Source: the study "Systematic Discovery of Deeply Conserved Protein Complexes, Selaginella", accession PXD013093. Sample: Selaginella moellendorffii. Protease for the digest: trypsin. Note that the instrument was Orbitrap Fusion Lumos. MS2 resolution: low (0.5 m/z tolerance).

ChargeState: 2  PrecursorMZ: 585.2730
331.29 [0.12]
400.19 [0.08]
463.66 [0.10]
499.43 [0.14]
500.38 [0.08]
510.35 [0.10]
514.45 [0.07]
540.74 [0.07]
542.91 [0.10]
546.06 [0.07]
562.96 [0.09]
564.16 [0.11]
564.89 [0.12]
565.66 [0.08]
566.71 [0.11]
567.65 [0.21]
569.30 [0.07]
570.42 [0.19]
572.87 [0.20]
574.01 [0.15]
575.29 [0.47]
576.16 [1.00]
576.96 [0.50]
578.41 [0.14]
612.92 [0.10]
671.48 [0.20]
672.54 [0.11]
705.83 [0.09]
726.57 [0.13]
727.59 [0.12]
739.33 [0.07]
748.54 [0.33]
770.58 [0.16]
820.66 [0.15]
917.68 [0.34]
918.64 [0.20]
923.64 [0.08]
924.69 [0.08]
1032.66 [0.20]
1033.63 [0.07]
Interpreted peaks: 400.19 is b3 | 499.43 is b4 | 576.16 is precursor-18^2+ | 671.48 is y5 | 672.54 is y5 isotope | 770.58 is y6 | 917.68 is y7 | 918.64 is y7 isotope | 1032.66 is y8 | 1033.63 is y8 isotope
Likeliest peptide: HDFVFYADR (prob. 99%)
Modified residues: none; Molecular formula: C55H72N14O15; Share of listed intensity explained: 37%; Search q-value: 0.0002; Precursor neutral mass: 1168.531 Da